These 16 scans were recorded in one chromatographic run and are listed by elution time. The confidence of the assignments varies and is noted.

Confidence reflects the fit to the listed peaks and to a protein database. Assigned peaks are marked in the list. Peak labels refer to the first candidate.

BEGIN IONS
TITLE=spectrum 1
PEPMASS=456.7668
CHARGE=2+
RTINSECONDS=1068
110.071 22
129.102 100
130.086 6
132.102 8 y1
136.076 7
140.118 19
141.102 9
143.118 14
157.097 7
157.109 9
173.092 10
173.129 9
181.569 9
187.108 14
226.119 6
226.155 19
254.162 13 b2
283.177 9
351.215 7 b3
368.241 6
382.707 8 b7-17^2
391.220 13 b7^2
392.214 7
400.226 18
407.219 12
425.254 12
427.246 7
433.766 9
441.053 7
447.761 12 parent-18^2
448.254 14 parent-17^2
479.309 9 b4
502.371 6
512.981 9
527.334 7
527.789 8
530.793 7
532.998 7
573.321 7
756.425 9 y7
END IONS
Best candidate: RPPKTNSL
Conf.: 0.80
Lower-ranked matches: nothing close

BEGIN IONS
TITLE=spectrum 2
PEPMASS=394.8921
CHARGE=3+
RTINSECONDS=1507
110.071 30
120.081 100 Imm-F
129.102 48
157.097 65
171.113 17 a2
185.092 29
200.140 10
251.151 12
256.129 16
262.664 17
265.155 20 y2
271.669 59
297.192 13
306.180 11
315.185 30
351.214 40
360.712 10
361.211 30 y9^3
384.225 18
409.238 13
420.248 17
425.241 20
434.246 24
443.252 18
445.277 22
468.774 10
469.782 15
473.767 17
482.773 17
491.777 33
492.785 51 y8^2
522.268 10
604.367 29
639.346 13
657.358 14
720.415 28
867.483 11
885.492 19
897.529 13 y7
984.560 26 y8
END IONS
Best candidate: TPSGKRYKFV
Conf.: 0.70
Lower-ranked matches: nothing close
Apparently also in the isolation window: SPAKSSVL (2+, m/z 394.73): b2 = 185.09, b3 = 256.13, b4 = 384.23, y6 = 604.37, b7 = 657.36

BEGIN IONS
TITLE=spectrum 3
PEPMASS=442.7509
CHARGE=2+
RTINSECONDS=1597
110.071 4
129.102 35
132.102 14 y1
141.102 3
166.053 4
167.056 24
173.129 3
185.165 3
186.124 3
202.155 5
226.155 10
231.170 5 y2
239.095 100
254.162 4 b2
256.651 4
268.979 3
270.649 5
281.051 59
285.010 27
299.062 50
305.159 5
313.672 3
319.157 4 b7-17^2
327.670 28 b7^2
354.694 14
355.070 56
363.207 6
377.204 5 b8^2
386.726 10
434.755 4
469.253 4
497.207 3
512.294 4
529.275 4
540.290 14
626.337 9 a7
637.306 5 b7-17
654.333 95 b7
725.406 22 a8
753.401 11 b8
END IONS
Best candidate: RPQGAGSVL
Conf.: 0.50
Lower-ranked matches: nothing close

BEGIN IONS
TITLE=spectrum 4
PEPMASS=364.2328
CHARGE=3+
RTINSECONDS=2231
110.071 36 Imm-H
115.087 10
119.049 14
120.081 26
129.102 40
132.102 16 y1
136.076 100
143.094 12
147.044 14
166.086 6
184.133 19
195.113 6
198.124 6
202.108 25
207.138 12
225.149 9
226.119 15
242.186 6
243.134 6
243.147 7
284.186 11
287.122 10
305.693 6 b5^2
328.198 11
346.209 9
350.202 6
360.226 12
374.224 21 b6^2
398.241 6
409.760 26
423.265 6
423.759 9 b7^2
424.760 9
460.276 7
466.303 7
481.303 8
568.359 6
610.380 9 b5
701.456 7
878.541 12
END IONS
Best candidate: SPRLRHVLL
Conf.: 0.85
Lower-ranked matches: nothing close

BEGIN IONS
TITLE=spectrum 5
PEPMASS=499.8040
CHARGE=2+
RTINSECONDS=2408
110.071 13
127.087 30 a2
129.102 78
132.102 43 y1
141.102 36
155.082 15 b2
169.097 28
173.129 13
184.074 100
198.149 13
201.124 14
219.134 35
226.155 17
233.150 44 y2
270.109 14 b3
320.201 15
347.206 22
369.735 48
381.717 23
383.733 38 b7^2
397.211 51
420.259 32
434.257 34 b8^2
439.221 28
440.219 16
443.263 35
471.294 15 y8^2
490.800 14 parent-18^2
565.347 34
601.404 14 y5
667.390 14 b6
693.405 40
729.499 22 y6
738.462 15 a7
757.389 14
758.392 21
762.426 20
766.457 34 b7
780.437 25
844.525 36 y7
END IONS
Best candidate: GPDKRLVTL
Conf.: 0.99
Lower-ranked matches: nothing close

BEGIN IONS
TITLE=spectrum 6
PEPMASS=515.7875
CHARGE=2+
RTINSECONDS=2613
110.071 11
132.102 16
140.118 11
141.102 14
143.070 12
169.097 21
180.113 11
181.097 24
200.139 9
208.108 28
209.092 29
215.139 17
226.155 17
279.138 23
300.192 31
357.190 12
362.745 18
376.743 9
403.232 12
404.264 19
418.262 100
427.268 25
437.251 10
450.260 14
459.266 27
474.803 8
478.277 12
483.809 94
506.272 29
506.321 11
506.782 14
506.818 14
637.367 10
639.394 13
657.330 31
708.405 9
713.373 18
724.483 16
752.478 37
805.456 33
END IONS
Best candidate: unknown

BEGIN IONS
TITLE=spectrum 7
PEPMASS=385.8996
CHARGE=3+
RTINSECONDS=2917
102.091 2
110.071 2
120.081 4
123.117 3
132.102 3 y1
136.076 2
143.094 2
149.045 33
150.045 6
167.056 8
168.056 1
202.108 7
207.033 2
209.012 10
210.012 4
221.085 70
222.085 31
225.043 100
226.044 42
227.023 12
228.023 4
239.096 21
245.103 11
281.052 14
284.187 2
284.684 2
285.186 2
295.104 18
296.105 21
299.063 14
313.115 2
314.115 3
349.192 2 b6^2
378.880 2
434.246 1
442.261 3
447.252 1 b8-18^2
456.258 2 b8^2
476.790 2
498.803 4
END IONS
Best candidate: RPEASRITLL
Conf.: 0.50
Lower-ranked matches: nothing close

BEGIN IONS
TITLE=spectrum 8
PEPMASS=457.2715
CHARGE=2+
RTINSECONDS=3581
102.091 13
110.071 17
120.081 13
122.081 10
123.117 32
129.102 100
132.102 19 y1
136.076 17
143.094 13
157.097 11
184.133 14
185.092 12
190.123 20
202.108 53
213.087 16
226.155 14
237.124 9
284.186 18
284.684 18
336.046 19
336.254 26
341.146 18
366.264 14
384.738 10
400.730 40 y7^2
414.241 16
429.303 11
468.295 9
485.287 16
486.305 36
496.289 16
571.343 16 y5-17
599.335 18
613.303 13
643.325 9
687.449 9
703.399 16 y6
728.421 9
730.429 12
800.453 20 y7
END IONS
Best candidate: LPDQLSKL
Conf.: 0.65
Lower-ranked matches: nothing close

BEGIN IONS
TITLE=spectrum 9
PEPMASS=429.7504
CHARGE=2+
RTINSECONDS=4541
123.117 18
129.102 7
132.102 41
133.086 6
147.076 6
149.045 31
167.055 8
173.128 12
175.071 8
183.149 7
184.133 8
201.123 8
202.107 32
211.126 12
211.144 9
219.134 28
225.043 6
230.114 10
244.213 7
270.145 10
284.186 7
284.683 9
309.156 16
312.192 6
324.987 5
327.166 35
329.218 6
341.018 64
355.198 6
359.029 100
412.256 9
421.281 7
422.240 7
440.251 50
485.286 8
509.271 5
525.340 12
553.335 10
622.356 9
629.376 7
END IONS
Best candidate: not identified

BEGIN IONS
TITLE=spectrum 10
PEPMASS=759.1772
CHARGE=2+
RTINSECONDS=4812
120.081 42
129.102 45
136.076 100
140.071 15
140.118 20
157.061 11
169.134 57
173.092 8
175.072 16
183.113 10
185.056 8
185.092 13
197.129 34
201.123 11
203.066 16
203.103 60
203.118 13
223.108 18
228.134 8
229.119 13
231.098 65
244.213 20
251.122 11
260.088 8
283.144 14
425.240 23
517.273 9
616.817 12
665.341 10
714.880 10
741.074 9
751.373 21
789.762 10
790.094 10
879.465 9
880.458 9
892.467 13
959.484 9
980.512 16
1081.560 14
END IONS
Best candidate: not identified

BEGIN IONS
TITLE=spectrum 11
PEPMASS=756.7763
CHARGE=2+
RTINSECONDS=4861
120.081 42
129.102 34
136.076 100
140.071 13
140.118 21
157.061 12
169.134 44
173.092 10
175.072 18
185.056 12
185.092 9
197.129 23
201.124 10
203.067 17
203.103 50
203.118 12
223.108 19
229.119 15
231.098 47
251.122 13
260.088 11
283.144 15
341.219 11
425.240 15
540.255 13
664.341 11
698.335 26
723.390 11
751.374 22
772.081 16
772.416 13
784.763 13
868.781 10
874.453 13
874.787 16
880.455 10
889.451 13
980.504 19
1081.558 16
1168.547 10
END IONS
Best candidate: none found

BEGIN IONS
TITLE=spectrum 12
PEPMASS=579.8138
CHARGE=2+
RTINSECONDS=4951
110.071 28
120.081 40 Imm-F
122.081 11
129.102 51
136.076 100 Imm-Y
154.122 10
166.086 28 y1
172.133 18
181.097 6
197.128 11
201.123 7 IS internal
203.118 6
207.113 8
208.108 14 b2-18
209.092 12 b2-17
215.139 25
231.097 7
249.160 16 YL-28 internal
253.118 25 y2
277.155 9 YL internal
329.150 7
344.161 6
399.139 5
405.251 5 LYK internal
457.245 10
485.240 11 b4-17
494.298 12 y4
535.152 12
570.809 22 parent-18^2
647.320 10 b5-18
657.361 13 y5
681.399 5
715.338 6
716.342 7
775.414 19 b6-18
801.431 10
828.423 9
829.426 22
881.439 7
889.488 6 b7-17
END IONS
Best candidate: QPYLYKISF
Conf.: 0.90
Lower-ranked matches: nothing close

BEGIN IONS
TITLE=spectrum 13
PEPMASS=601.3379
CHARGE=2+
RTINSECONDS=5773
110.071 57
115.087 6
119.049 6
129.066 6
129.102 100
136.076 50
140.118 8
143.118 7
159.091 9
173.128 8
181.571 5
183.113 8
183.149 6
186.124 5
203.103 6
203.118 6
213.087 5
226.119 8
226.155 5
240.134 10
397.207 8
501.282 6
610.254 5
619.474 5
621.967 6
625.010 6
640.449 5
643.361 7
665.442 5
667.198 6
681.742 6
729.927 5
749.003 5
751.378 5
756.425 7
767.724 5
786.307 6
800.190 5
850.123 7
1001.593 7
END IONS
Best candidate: unidentified

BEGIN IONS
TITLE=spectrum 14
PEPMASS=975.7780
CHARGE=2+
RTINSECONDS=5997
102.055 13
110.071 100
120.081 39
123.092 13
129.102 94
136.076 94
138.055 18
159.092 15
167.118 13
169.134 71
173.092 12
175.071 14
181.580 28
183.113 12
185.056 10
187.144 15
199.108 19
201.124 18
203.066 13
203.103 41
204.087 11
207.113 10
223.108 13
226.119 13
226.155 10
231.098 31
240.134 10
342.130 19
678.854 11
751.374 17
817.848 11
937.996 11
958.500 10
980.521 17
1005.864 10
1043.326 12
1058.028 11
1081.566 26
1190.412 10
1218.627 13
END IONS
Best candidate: no peptide assigned

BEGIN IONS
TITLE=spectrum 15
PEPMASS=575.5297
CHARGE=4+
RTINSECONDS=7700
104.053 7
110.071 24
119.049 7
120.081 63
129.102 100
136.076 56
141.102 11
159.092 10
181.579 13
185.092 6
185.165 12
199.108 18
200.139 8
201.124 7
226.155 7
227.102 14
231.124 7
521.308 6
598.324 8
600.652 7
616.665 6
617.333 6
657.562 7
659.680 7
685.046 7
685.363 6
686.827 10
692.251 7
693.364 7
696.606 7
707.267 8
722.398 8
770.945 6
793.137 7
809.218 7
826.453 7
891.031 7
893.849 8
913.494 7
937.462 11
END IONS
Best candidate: none found

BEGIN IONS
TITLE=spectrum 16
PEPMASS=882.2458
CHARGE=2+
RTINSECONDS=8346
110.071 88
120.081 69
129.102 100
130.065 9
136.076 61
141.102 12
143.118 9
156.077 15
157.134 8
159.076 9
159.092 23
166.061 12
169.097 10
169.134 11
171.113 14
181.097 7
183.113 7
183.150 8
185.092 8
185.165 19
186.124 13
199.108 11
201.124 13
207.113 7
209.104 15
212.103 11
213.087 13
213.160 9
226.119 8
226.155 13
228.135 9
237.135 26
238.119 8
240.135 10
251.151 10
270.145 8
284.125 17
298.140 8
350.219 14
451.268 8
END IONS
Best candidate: unknown

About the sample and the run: This sample is of Homo sapiens origin. The study asks whether HLA class I presents immunogenic cryptic peptides from noncoding genomic regions in ovarian cancer. HLA-I immunopeptidomics combined with RNA sequencing was applied to five metastatic ovarian tumors, and prioritized cryptic peptides were tested for stimulation of autologous CD8+ T cells. The sample: clinical group: metastatic ovarian cancer; extract: HLA class I immunopeptidome. No protease was used to prepare these peptides. Acquisition details: instrument Orbitrap Eclipse, fragmentation HCD.